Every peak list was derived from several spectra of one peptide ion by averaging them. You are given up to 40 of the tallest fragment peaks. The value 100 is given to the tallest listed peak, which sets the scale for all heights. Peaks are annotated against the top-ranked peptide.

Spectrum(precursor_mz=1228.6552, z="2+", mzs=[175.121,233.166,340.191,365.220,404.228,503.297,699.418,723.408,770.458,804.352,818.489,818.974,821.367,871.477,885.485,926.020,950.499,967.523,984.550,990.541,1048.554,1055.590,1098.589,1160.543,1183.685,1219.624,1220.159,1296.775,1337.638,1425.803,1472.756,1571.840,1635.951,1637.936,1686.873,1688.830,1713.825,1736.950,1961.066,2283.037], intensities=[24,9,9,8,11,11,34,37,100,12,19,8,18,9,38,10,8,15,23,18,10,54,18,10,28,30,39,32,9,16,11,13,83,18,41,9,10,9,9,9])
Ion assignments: y1+ +R 175.121 | y3+ +QT 404.228 | y4+ +V 503.297 | y6+ +PV 699.418 | y7+ +A 770.458 | y8+ +D 885.485 | y9+ +V 984.550 | y10+ +A 1055.590 | y11+ +K 1183.685 | y12+ +L 1296.775 | y13+ +E 1425.803 | y15+ +PL 1635.951 | y15++ 818.489 | y17++ +NT 926.020 | y18++ +E 990.541 | y20++ +TD 1098.589 | b7+ 821.367 | b10+ +PLE 1160.543 | b13+ +LKA 1472.756 | b14+ +V 1571.840 | b15+ +D 1686.873 | y9-NH3+ 967.523 | b7-NH3+ 804.352 | a2+ 233.166 | precursor-NH3++ 1220.159 | PLE internal 340.191
Call: FITDENTPLELKAVDAPVVQTR
Confidence: 0.99
Mods: none | Calculated monoisotopic mass: 2455.2959 Da | Order not fixed by the main ion series: F1-I2, T3-D4, N6-T7, P8-L9, P17-V18, Q20-T21

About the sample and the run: The sample was taken from Escherichia coli. Tandem mass spectra were obtained by HCD.